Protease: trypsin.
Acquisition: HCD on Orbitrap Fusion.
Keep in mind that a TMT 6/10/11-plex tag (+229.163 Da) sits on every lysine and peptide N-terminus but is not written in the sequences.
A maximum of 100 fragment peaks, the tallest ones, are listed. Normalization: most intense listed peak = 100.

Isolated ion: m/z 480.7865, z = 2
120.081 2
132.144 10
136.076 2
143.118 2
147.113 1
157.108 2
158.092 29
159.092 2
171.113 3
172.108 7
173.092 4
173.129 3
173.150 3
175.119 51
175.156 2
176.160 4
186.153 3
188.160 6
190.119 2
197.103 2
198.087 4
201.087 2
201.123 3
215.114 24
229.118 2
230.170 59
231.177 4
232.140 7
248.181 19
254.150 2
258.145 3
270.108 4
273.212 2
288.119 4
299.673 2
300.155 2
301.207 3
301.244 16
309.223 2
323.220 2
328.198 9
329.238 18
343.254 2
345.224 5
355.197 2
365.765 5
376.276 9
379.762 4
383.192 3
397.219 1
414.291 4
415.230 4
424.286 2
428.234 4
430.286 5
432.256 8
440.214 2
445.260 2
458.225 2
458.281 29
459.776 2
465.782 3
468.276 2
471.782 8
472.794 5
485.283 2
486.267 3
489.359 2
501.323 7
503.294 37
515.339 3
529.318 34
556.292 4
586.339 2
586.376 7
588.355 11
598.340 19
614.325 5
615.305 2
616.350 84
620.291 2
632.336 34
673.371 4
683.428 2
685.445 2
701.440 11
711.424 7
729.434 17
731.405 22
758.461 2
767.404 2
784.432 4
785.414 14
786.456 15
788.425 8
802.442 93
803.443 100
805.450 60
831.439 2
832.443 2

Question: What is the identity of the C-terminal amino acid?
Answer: It is arginine (R).

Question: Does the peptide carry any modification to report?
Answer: No modification to report.

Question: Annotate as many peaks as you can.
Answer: 175.119: y1+ +R, 232.140: y2+ +G, 345.224: y3+ +L, 432.256: y4+ +S, 503.294: y5+ +A, 632.336: y6+ +E, 329.238: b1+ +V, 458.281: b2+ +E, 529.318: b3+ +A, 616.350: b4+ +S, 729.434: b5+ +L, 786.456: b6+ +G, 157.108: y1-H2O+, 158.092: y1-NH3+, 215.114: y2-NH3+, 328.198: y3-NH3+, 415.230: y4-NH3+, 485.283: y5-H2O+, 486.267: y5-NH3+, 614.325: y6-H2O+, 615.305: y6-NH3+, 598.340: b4-H2O+, 711.424: b5-H2O+, 301.244: a1+, 430.286: a2+, 501.323: a3+, 588.355: a4+, 701.440: a5+, 758.461: a6+, 471.782: precursor-H2O++, 143.118: internal-LG-CO, 171.113: internal-LG, 173.092: internal-EA-CO, 173.129: internal-SL-CO, 201.087: internal-EA, 201.123: internal-SL, 258.145: internal-SLG, 270.108: internal-EAS-H2O, 288.119: internal-EAS, 230.170: cleaved tag

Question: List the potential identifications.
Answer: VEASLGR, firm

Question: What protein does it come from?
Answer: RE45833p (Fundc1, Q9VL16), residues 83 to 89.

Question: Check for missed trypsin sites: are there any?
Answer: None present.

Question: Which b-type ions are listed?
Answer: b1, b2, b3, b4, b5 and b6.